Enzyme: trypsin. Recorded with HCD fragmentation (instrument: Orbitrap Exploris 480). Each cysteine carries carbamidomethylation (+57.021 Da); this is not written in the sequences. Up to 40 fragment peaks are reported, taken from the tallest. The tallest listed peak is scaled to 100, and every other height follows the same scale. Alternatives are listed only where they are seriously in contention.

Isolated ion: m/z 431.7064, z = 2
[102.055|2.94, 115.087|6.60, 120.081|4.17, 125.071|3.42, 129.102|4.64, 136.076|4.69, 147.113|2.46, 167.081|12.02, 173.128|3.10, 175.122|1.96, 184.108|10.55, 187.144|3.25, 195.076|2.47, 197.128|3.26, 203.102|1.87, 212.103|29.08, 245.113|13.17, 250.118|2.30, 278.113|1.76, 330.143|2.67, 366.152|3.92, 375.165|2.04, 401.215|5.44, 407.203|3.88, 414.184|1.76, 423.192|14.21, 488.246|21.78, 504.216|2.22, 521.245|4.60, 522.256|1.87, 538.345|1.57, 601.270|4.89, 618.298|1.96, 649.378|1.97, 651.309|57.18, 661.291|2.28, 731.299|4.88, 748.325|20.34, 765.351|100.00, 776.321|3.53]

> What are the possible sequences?
- PNYSRPE | 99%

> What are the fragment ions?
imm E (102.055); imm Y (136.076); a2 (184.108); b2-17 (195.076); b2 (212.103); y2 (245.113); internal-NY-28 (250.118); internal-NY (278.113); b3 (375.165); y3 (401.215); internal-YSR (407.203); p-17^2 (423.192); y4 (488.246); internal-NYSR (521.245); b5-17 (601.270); b5 (618.298); y5 (651.309); y6-17 (748.325); y6 (765.351)

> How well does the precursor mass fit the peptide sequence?
Referenced to the computed m/z of 431.7063, the error is +0.2 ppm.

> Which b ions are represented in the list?
b2, b3 and b5.

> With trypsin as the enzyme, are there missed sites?
No, none.